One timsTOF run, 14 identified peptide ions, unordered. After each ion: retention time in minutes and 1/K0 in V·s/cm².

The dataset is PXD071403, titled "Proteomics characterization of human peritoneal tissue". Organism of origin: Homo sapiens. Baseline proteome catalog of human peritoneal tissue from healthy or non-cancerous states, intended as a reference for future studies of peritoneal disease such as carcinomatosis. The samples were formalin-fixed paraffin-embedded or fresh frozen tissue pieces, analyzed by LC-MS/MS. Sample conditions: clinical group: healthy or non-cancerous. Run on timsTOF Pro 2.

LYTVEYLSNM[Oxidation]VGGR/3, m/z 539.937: 25.7 min, 1/K0 0.774
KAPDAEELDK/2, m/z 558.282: 6.7 min, 1/K0 0.814
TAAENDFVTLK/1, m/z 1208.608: 18.1 min, 1/K0 1.466
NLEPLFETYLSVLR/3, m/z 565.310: 41.3 min, 1/K0 0.843
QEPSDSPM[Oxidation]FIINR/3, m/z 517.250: 19.7 min, 1/K0 0.762
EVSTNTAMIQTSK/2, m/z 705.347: 11.1 min, 1/K0 0.925
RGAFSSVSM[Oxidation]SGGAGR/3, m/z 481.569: 7.4 min, 1/K0 0.766
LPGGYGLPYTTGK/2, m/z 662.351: 21.8 min, 1/K0 0.940
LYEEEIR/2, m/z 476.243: 11.7 min, 1/K0 0.809
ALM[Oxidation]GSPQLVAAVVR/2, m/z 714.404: 23.7 min, 1/K0 0.956
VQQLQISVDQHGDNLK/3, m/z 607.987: 16.4 min, 1/K0 0.857
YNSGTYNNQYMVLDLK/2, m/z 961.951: 27.4 min, 1/K0 1.103
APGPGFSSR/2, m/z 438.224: 7.9 min, 1/K0 0.748
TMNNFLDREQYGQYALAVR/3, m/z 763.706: 27.4 min, 1/K0 0.898